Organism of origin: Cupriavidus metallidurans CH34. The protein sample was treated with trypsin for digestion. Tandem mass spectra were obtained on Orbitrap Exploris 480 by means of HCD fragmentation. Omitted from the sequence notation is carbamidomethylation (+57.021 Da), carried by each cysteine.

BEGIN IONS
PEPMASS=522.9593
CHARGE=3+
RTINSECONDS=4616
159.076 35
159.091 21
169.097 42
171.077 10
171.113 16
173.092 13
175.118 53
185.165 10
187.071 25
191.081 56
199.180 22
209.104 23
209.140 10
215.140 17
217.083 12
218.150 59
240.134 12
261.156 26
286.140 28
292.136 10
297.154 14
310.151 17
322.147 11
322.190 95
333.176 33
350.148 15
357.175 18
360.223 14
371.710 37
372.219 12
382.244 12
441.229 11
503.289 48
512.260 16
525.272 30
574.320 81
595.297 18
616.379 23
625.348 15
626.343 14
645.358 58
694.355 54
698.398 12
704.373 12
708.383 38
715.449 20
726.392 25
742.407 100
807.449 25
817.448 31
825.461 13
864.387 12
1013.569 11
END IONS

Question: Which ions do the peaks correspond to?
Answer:
171.11  b2
218.15  y2
240.13  int PAA
286.14  int GLD
297.15  int PAAG
310.15  int HAT
333.18  y3
357.18  int AGLD
371.71  y8²⁺
441.23  int GFVH
503.29  y5
525.27  int PAAGLD
574.32  y6
625.35  b6
645.36  y7
698.40  a7
708.38  b7-H2O
726.39  b7
742.41  y8
807.45  b8-H2O
825.46  b8
1013.57  y11

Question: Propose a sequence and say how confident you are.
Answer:
* IGFVHATVPAAGLDAK: 99%

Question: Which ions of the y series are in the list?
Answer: y2, y3, y5, y6, y7, y8 and y11.